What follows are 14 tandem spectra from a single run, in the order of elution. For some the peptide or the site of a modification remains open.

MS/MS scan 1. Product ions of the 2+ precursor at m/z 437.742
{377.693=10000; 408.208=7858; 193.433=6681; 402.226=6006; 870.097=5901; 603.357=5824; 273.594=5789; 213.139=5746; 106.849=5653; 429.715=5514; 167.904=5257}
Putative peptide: AEAVSNKR (prob. 40%)
Fragment ions:
402.226 y7++
603.357 y5

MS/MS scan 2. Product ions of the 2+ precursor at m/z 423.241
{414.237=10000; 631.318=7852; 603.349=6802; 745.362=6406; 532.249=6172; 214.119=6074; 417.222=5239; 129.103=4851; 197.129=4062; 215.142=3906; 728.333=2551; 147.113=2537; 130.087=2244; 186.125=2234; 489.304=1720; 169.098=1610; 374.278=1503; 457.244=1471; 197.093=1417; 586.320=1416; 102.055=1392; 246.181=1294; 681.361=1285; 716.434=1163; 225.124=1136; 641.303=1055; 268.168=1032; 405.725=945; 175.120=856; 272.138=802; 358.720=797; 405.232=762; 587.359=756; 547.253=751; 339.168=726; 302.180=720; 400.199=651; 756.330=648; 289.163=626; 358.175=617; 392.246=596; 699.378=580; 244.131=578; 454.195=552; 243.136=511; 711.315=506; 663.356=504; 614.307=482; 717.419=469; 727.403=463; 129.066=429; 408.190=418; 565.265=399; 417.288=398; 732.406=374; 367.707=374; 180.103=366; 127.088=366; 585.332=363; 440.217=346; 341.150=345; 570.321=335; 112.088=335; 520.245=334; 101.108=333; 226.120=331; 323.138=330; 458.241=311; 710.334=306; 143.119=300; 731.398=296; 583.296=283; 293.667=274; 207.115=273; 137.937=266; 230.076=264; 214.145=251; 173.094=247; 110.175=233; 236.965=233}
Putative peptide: ELNDKVK (prob. 95%)
Fragment ions:
101.108 imm. K
102.055 a1
129.103 y1-H2O
130.087 y1-NH3
147.113 y1
215.142 a2
225.124 b2-H2O
243.136 b2
246.181 y2
293.667 y5-NH3++
302.180 y5++
339.168 b3-H2O
358.175 int. NDK
358.720 y6++
374.278 y3
414.237 precursor-H2O++
454.195 b4-H2O
457.244 int. NDKV
489.304 y4
585.332 y5-H2O
586.320 y5-NH3
603.349 y5
681.361 b6-H2O
699.378 b6
716.434 y6
Likely co-fragmented peptide: VNVDQNR/2 at m/z 422.72, with y1 175.120, b2 214.119, y2 289.163, y3 417.222, y4 532.249, y5 631.318, y6 745.362

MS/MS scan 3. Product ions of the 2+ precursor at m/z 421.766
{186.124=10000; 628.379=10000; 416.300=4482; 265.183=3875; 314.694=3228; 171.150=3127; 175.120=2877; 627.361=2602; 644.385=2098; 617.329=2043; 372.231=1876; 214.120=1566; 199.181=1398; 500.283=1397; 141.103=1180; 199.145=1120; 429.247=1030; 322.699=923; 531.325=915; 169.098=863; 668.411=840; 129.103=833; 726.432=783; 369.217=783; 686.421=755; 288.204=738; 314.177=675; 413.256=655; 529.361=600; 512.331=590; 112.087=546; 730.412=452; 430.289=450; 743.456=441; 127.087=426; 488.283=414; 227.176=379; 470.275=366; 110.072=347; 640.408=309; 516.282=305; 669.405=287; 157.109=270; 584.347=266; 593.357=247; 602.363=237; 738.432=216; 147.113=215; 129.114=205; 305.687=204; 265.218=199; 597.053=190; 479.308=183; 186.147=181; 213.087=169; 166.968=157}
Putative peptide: VVDVVRR (prob. 80%)
Fragment ions:
112.087 imm. R-NH3
129.114 imm. R
157.109 y1-H2O
171.150 a2
175.120 y1
199.145 b2
265.183 y4++
322.699 y5++
372.231 y6++
413.256 precursor-NH3++
430.289 y3
470.275 int. DVVR
512.331 y4-NH3
529.361 y4
627.361 y5-NH3
644.385 y5
668.411 b6
726.432 y6-NH3
743.456 y6

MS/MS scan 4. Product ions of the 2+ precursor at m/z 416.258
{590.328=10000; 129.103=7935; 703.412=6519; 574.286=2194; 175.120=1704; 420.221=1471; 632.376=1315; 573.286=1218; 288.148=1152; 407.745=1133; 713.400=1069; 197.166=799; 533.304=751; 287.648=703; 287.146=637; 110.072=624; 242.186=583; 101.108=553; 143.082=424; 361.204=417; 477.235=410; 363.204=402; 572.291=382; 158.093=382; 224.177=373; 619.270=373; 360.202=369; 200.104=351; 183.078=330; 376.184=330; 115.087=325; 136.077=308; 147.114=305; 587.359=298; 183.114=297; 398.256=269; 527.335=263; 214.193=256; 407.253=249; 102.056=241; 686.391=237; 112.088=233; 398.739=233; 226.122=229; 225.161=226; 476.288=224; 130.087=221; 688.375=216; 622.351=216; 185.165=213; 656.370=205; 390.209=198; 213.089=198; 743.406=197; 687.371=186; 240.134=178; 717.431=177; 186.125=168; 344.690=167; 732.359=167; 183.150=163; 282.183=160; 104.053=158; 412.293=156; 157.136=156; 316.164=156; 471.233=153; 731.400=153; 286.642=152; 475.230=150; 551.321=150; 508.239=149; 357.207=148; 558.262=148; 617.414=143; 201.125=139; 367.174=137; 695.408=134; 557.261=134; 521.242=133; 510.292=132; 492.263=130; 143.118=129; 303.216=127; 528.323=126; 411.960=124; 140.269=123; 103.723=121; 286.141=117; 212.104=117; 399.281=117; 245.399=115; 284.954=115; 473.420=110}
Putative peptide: KLGLSTGR (prob. 85%)
Fragment ions:
101.108 a1
112.088 imm. R-NH3
158.093 y1-NH3
175.120 y1
183.114 int. LS-H2O
201.125 int. LS
214.193 a2
224.177 b2-H2O
225.161 b2-NH3
242.186 b2
282.183 b3-NH3
316.164 y3-NH3
407.253 precursor-H2O++
407.745 precursor-NH3++
412.293 b4
420.221 y4
533.304 y5
590.328 y6
686.391 y7-NH3
703.412 y7

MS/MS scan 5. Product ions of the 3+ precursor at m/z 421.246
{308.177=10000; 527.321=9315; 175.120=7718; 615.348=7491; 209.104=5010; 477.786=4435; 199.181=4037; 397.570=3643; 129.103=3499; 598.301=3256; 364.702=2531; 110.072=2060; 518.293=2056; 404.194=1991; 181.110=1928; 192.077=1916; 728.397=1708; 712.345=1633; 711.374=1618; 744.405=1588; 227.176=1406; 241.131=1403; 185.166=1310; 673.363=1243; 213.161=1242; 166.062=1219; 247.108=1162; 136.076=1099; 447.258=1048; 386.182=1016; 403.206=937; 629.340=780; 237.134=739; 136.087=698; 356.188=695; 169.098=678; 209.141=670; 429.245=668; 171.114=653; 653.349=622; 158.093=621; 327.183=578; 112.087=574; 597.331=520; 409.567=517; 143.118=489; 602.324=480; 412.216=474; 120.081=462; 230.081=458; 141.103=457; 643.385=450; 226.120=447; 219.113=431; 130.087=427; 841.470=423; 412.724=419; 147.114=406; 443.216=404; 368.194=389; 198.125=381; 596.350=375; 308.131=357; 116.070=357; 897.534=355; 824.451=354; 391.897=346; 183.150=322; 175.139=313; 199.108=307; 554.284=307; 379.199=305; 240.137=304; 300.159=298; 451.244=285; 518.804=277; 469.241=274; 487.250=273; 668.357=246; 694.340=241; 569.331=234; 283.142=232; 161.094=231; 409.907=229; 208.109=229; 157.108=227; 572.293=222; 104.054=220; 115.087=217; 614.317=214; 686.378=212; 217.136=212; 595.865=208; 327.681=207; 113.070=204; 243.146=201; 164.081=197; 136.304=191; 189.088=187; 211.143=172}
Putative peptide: AHVILPYHRR (prob. 65%)
Fragment ions:
110.072 imm. H
112.087 imm. R-NH3
136.076 imm. Y
157.108 y1-H2O
158.093 y1-NH3
175.120 y1
181.110 a2
183.150 int. LP-CO
185.166 int. VI-CO
199.181 int. IL-CO
209.104 b2
209.141 int. HV-CO
211.143 int. LP
213.161 int. VI
227.176 int. IL
237.134 int. HV
356.188 y5-NH3++
364.702 y5++
397.570 y9+++
477.786 y7++
518.804 y8-NH3++
527.321 y8++
554.284 int. PYHR
614.317 y4-NH3
711.374 y5-NH3
728.397 y5
824.451 y6-NH3

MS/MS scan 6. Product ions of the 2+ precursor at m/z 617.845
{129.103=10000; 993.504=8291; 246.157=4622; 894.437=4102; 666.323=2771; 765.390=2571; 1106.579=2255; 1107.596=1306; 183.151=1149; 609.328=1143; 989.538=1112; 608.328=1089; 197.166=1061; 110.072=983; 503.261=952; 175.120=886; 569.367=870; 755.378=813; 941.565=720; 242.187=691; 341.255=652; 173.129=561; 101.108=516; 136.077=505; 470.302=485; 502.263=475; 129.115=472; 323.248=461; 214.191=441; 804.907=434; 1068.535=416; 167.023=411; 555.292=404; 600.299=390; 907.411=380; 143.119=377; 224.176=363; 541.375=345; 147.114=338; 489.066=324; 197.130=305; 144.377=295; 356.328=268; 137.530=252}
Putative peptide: KIVFESNLER (prob. 70%); else KIVEFSNLER (prob. 5%)
Two adjacent residues could be the other way round.
Fragment ions (first sequence):
101.108 a1
129.115 imm. R
175.120 y1
214.191 a2
224.176 b2-H2O
242.187 b2
323.248 b3-H2O
341.255 b3
609.328 precursor-NH3++
894.437 y7
993.504 y8
1106.579 y9

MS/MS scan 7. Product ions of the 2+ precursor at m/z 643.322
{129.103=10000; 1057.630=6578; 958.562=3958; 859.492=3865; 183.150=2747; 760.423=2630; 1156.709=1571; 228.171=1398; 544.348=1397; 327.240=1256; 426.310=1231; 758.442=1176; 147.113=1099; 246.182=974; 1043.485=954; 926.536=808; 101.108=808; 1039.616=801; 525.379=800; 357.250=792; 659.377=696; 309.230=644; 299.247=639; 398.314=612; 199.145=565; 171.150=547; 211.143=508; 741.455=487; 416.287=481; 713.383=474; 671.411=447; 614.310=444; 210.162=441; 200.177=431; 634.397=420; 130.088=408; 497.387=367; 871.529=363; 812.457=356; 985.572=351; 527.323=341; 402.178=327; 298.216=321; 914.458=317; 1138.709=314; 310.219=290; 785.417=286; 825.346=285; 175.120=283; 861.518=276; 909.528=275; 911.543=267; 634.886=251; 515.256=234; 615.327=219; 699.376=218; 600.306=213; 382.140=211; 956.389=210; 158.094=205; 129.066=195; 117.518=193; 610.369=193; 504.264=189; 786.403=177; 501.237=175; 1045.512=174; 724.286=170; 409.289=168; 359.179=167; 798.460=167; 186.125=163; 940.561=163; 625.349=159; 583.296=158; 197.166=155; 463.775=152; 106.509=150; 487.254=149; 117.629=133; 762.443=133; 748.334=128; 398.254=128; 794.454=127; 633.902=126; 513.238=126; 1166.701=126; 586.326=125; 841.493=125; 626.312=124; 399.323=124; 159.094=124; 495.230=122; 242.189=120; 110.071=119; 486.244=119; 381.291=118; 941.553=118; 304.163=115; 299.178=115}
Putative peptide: unknown

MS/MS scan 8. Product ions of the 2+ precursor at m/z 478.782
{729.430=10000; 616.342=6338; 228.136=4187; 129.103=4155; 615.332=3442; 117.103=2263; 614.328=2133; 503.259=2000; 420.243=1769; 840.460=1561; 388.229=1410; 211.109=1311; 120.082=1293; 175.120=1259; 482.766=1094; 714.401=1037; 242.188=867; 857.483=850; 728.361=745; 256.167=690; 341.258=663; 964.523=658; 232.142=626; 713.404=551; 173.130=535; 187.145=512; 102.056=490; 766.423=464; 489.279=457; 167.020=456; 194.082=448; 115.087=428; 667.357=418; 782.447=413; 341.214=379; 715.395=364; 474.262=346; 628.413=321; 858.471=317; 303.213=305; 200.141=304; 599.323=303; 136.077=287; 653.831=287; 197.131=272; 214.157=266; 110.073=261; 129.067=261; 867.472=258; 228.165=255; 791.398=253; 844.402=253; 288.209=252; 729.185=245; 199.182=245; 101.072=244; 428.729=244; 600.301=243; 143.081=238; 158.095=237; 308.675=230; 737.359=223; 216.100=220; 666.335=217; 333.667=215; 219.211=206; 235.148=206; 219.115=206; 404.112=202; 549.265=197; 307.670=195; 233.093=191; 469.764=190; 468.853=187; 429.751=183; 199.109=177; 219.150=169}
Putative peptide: VQIIDNVR (prob. 65%); else VQILDNVR (prob. 25%)
I/L variants: identical fragment masses.
Fragment ions (first sequence):
101.072 imm. Q
158.095 y1-NH3
175.120 y1
200.141 a2
211.109 b2-NH3
228.136 b2
308.675 y5++
341.214 b3
388.229 y3
420.243 y7-H2O++
503.259 y4
599.323 y5-NH3
616.342 y5
666.335 b6-NH3
729.430 y6
782.447 b7
840.460 y7-NH3
857.483 y7

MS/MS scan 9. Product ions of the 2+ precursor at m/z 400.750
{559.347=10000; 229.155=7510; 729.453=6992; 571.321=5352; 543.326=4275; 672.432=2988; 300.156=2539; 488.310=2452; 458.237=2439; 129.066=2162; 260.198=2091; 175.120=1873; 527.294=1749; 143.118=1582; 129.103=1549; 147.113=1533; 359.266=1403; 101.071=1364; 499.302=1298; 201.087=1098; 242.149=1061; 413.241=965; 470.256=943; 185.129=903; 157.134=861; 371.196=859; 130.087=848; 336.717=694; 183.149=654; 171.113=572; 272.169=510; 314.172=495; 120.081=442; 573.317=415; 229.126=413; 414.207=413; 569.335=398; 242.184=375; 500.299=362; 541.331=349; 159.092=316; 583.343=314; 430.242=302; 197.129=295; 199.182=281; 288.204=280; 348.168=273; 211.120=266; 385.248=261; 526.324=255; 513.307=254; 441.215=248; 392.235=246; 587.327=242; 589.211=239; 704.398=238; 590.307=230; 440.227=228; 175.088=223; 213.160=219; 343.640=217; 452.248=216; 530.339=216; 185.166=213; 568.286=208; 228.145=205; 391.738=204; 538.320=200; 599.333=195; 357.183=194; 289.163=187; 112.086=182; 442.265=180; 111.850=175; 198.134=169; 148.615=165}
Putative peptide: AGLAEVIK (prob. 98%)
Fragment ions:
101.071 a2
129.066 b2
129.103 y1-H2O
130.087 y1-NH3
143.118 int. GL-CO
147.113 y1
157.134 int. LA-CO
171.113 int. GL
185.129 int. LA
185.166 int. VI-CO
201.087 int. AE
213.160 int. VI
242.149 b3
260.198 y2
300.156 int. AEV
314.172 int. LAE
336.717 y6++
359.266 y3
371.196 int. GLAE
392.235 precursor-NH3++
413.241 int. LAEV
488.310 y4
541.331 y5-H2O
559.347 y5
672.432 y6
729.453 y7

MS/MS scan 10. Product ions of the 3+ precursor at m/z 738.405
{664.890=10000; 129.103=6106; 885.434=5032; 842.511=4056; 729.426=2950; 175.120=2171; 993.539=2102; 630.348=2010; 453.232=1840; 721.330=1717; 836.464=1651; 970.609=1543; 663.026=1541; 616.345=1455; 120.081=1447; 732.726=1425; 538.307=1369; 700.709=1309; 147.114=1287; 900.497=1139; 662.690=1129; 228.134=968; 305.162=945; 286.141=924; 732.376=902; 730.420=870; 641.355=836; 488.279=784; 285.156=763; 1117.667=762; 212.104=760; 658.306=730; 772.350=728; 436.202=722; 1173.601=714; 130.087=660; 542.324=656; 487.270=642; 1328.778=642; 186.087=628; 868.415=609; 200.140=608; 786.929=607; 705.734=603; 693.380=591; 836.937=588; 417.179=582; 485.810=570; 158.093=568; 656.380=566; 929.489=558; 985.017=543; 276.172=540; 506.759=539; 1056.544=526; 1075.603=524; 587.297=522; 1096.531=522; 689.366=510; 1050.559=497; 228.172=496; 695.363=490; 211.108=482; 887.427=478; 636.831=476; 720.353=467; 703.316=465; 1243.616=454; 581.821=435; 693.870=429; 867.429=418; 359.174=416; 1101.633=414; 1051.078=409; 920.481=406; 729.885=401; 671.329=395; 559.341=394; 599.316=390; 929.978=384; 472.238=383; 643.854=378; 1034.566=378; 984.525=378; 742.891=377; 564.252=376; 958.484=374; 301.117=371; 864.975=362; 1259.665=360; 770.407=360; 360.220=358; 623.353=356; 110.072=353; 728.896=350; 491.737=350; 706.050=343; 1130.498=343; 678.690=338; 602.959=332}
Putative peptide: unassigned

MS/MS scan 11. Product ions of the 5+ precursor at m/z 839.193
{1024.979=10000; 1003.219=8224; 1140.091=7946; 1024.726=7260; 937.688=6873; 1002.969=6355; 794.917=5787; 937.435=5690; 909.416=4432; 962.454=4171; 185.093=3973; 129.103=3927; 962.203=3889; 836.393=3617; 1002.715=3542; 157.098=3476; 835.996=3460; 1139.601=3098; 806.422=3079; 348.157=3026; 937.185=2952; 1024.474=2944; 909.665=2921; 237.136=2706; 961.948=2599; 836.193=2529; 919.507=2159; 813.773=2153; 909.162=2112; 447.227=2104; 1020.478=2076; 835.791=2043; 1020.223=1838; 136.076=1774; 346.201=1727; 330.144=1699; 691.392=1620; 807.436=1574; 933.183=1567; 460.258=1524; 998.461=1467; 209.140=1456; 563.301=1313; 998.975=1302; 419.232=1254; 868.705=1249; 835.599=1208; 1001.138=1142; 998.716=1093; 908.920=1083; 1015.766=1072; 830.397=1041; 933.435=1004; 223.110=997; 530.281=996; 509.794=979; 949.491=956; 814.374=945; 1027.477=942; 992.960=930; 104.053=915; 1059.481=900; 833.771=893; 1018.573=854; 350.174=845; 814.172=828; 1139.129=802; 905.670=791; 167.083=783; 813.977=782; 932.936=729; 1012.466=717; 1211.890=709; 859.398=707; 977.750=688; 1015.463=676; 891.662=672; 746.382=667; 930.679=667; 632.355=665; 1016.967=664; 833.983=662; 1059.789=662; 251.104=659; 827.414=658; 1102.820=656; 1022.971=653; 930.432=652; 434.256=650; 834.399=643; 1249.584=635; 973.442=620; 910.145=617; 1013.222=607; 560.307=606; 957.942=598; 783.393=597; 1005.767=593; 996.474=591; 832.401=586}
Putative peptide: unassigned

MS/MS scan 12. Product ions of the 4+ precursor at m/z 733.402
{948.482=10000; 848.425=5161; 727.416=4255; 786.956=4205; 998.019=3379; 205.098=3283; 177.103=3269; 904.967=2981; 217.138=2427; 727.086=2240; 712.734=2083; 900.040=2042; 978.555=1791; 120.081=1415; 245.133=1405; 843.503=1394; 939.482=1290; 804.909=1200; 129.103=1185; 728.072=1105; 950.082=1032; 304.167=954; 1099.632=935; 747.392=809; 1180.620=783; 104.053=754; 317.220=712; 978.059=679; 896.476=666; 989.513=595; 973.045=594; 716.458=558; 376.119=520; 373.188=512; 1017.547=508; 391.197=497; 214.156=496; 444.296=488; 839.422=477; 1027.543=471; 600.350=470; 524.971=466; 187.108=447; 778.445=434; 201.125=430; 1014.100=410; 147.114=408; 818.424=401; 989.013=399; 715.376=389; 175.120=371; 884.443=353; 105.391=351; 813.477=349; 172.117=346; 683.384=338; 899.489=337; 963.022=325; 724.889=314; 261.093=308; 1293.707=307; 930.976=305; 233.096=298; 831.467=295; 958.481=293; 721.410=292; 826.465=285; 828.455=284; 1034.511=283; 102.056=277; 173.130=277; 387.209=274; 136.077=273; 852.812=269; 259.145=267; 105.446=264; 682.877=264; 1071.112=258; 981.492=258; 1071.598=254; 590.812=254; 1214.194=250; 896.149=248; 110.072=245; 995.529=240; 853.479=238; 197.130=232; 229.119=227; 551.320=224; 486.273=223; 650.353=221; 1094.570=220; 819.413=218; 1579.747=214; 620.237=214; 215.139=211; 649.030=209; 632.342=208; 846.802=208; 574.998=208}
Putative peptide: MLMEDLGNEVILPPRPSKHTLDLGVR (prob. 90%)
Fragment ions:
102.056 imm. E
104.053 imm. M
110.072 imm. H
175.120 y1
217.138 a2
245.133 b2
444.296 y4
524.971 y14+++
600.350 y16+++
620.237 b5
778.445 y14-NH3++
786.956 y14++
843.503 y15++
896.149 y24+++
896.476 y24+++ iso1
900.040 y16++
1014.100 y18++
1071.112 y19++
1099.632 y20++
Likely co-fragmented peptide: GFVSLSDEAIYWDRKDGIK/3 at m/z 733.71, with y1 147.114, b2 205.098, b3 304.167, y3 317.220, b4 391.197, y7 831.467, y8 1017.547, y9 1180.620, y10 1293.707

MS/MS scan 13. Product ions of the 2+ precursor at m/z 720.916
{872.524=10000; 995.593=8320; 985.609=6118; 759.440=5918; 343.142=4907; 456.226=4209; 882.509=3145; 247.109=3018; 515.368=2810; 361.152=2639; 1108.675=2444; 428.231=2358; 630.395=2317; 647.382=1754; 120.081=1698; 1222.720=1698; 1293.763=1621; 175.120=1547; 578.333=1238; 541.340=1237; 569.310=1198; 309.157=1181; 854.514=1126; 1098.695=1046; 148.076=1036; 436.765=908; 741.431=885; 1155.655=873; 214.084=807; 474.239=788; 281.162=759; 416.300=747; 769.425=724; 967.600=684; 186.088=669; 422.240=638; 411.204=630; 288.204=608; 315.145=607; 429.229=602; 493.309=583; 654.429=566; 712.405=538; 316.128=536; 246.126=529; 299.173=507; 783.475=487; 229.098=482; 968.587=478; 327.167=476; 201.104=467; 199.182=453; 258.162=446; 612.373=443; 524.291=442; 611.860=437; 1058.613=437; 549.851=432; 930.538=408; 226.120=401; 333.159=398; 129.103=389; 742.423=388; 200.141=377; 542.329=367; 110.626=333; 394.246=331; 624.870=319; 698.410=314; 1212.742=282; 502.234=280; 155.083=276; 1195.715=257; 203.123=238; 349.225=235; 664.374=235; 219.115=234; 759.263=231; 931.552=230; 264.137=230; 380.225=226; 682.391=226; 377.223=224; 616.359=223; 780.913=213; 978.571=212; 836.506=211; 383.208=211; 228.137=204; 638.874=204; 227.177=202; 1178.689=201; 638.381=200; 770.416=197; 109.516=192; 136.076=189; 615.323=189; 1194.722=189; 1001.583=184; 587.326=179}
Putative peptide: unidentified

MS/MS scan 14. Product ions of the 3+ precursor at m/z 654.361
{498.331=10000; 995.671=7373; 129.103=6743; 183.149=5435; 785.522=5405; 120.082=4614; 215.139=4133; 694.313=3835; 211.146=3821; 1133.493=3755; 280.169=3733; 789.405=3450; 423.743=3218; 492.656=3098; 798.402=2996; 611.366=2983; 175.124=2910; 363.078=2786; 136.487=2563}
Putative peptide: unknown

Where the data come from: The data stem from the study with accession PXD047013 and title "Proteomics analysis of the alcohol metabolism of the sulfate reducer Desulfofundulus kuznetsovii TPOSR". Material from Desulfofundulus sp. TPOSR was analysed. Conditions of this sample: strain: TPOSR (DSM 110707); genome: GCF_011393055.1; material: cells; treatment: lactate (20 mM) as electron donor; time: mid-exponential phase. The protease here was trypsin. Note that the data were acquired on Orbitrap Exploris 480 with HCD fragmentation.